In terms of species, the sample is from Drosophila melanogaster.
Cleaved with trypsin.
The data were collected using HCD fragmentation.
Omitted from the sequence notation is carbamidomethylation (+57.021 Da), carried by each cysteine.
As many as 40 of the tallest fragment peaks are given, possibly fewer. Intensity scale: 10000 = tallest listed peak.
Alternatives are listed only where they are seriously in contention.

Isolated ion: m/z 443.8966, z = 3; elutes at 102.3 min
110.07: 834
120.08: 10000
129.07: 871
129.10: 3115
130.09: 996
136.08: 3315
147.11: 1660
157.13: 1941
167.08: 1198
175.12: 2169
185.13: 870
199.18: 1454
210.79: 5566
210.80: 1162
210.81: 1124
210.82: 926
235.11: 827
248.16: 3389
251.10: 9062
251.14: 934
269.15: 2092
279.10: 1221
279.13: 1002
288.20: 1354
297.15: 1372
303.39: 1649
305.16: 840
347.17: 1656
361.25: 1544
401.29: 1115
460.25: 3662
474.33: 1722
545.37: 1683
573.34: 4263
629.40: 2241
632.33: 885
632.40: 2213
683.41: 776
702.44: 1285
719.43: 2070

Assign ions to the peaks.
147.11 y1 +K | 248.16 y2 +T | 361.25 y3 +I | 474.33 y4 +L | 545.37 y5 +A | 632.40 y6 +S | 719.43 y7 +S | 279.10 b2 +DY | 129.10 y1-18 | 130.09 y1-17 | 251.10 a2 | 129.07 int. AG | 157.13 int. AL-28 | 185.13 int. AL | 235.11 int. YA | 120.08 imm. F | 136.08 imm. Y

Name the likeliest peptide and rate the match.
  DYAGGFSSALITK	0.99

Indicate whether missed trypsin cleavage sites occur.
No site was missed.

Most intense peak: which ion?
Ion imm. F is the peak at m/z 120.08: the immonium ion of phenylalanine.